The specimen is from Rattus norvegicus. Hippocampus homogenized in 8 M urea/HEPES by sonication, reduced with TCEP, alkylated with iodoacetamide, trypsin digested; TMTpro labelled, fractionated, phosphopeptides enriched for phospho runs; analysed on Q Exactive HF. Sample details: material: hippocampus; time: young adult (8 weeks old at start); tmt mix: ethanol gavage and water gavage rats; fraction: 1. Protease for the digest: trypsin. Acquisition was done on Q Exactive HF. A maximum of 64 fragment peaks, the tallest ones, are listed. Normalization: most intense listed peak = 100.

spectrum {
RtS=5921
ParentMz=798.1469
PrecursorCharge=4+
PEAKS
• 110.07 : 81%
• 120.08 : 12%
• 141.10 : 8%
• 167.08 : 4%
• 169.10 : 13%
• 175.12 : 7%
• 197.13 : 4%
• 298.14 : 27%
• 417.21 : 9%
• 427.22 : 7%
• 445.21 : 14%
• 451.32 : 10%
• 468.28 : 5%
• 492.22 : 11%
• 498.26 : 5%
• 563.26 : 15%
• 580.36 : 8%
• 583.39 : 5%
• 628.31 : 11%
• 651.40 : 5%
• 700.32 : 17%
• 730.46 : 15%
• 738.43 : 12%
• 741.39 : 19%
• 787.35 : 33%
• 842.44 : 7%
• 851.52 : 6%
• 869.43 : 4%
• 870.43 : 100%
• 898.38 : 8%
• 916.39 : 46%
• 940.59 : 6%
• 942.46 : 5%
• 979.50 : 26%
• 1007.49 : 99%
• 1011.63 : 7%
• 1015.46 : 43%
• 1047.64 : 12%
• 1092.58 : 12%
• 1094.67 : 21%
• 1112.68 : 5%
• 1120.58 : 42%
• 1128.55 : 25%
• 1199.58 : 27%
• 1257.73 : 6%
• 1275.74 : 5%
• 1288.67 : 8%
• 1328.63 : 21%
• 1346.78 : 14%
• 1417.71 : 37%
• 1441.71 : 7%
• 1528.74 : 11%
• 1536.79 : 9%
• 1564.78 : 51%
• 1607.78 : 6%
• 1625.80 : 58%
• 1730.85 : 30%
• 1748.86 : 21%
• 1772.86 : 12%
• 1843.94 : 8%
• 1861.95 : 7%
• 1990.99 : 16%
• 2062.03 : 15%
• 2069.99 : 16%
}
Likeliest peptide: [+304.2071]-YC[+57.0215]LEHLPAEFPSLEALVESHAGMER (very strong)
Modified residues: a TMTpro tag on the N-terminus and carbamidomethylation on C2
Chemical formula: C135[13C]7H218N34[15N]2O43S2
Precursor error: -0.3 ppm
From protein: SH2 domain containing 5 (Sh2d5, A0A096MJD8)
Position in protein: 415-439
Organism: Rattus norvegicus
Identified fragments:
870.43	b4
1007.49	b5
110.07	immonium H
1625.80	y15
1564.78	b10
916.39	y8
1015.46	y9
1120.58	b6
1417.71	b9
787.35	y7
1730.85	b12-18
1199.58	y11
298.14	internal-PAE
979.50	a5
1128.55	y10
1328.63	y12
1748.86	b12
741.39	b3
700.32	y6
1990.99	b14
2069.99	y19
2062.03	b15
563.26	y5
445.21	internal-PAEF
169.10	internal-PA
1772.86	y16
1092.58	a6
120.08	immonium F
1528.74	y14
492.22	y4
628.31	b2
1536.79	a10
1288.67	b8
1843.94	b13-18
141.10	internal-PA-28
898.38	y8-18
1441.71	y13
427.22	internal-PSLE
842.44	a4
1861.95	b13
175.12	y1
1607.78	y15-18
498.26	internal-PSLEA
468.28	b1
942.46	y17-18^2+